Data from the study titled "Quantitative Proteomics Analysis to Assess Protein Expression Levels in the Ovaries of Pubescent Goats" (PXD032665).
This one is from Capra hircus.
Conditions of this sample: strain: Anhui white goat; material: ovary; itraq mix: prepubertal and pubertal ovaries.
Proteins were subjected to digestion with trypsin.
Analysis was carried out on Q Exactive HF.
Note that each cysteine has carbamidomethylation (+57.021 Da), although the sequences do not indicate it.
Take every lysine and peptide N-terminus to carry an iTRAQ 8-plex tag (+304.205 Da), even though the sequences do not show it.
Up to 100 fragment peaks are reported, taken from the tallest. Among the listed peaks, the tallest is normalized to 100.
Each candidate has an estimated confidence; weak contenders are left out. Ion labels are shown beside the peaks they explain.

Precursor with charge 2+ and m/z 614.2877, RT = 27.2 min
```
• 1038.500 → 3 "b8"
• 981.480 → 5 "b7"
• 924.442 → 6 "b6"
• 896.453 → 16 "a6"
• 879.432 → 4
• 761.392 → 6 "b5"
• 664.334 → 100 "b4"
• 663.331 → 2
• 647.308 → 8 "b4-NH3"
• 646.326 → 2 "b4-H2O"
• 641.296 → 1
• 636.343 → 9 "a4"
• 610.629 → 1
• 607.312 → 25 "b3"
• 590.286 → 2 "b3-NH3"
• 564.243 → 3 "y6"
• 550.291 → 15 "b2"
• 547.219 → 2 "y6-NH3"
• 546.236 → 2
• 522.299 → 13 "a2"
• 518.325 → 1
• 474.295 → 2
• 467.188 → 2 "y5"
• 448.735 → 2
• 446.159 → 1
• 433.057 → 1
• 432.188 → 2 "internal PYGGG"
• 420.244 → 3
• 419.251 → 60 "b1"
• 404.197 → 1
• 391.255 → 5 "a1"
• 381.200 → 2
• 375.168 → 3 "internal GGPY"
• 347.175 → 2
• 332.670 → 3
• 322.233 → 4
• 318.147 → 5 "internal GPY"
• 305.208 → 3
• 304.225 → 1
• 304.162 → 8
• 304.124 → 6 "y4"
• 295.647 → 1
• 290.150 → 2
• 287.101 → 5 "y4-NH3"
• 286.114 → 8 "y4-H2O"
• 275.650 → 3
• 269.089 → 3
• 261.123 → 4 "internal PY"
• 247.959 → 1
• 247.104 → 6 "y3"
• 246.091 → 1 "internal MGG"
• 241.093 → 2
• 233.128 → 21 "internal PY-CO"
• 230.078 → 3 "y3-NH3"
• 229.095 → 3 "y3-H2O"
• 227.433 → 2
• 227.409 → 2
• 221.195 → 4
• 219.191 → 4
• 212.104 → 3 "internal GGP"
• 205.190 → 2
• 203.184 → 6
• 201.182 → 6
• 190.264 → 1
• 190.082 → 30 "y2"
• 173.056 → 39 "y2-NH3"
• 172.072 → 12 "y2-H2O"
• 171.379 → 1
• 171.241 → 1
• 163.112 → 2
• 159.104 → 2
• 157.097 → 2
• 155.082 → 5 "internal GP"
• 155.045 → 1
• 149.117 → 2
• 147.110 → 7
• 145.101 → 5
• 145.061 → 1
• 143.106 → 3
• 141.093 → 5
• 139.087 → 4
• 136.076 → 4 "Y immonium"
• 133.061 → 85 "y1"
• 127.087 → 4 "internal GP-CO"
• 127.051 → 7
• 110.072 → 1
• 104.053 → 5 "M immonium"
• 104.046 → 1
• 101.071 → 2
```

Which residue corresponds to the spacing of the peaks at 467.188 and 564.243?
The residue matching the gap of 97.055 is proline (P), residue mass 97.053.

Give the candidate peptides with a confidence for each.
NMGGPYGGGN (prob. 99%)

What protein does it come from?
Heterogeneous nuclear ribonucleoproteins A2/B1 (HNRNPA2B1, A0A452FNL0), residues 326 to 335; it is shared, with other genes numbering 2.

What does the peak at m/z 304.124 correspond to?
Assignment for m/z 304.124: y4, i.e. the last 4 residues (GGGN), charge 1+.

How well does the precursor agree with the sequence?
Computed m/z 614.2901, giving -3.9 ppm error.